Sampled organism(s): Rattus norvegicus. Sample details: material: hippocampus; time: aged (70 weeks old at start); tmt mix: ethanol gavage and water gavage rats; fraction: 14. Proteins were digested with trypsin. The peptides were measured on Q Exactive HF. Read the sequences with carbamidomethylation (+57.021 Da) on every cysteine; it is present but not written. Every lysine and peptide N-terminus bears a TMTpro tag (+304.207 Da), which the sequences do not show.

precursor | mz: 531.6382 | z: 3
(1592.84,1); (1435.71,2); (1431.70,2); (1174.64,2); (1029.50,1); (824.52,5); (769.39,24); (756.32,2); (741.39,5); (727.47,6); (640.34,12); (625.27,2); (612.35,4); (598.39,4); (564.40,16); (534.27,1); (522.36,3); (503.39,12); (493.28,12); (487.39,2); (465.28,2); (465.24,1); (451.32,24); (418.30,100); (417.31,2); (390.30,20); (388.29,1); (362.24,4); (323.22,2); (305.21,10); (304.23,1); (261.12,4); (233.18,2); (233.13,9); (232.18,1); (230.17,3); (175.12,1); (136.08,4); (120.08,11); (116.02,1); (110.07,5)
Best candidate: GMFEPYLK
Probability: 0.99
PTMs: only the fixed ones | Calculated monoisotopic mass: 1591.8929 Da | Precursor error: -0.1 ppm
Peak identities: [(769.39, "b4"), (451.32, "y1"), (564.40, "y2"), (493.28, "b2"), (640.34, "b3"), (120.08, "imm F"), (305.21, "cleaved tag"), (727.47, "y3"), (741.39, "a4"), (824.52, "y4"), (136.08, "imm Y"), (612.35, "a3"), (362.24, "b1"), (465.28, "a2"), (1029.50, "b6")]